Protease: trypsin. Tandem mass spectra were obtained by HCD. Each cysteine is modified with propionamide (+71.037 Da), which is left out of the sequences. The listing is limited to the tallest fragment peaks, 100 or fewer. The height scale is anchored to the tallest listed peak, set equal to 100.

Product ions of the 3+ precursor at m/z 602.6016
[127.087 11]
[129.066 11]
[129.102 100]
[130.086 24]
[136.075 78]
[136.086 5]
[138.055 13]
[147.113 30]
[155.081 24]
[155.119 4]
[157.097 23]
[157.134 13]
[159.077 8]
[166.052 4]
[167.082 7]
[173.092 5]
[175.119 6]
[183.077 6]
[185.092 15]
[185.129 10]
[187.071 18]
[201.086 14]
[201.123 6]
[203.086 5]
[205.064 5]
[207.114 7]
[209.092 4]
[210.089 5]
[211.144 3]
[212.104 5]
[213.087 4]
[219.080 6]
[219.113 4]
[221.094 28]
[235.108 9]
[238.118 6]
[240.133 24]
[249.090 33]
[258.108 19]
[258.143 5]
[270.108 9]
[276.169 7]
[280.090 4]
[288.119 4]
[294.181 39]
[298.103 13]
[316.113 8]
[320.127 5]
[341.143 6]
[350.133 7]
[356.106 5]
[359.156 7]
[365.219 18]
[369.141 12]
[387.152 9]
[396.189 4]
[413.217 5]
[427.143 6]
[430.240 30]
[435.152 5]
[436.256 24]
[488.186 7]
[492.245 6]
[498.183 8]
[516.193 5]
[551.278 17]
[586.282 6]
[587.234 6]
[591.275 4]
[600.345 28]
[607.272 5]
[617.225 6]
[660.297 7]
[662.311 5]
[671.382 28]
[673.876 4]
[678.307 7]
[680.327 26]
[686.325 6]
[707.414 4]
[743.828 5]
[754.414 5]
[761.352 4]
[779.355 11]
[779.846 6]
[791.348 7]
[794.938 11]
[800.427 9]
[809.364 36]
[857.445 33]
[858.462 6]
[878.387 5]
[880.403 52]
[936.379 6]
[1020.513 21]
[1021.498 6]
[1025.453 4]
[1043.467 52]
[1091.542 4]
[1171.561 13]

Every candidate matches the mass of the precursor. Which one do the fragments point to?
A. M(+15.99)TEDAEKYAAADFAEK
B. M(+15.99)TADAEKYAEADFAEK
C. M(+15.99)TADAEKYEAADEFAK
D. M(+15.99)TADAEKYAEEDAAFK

It's D: M(+15.99)TADAEKYAEEDAAFK. Looking at matched b and y ions, we get 4 for A, 13 for B, 13 for C and 17 for D.

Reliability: 0.99
Matched peaks: 129.10 = y1-18, 130.09 = y1-17, 136.08 = immonium Y, 147.11 = y1, 155.08 = TA-18 internal, 159.08 = AD-28 internal, 173.09 = TA internal, 183.08 = AE-18 internal, 185.09 = b2-64, 187.07 = AD internal, 201.09 = AE internal, 207.11 = YA-28 internal, 219.11 = AF internal, 221.09 = a2, 235.11 = YA internal, 240.13 = EK-18 internal, 249.09 = b2, 258.11 = ADA internal, 258.14 = EK internal, 270.11 = TAD-18 internal, 276.17 = y2-18, 288.12 = TAD internal, 294.18 = y2, 298.10 = DAE-18 internal, 316.11 = DAE internal, 320.13 = b3, 359.16 = TADA internal, 365.22 = y3, 387.15 = ADAE internal, 435.15 = b4, 436.26 = y4, 488.19 = b5-18, 492.25 = AEKY internal, 551.28 = y5, 586.28 = y10^2, 617.23 = b6-18, 662.31 = y6-18, 680.33 = y6, 686.33 = y12^2, 743.83 = y13^2, 779.36 = y14^2, 791.35 = y7-18, 809.36 = y7, 880.40 = y8, 1025.45 = y9-18, 1043.47 = y9, 1171.56 = y10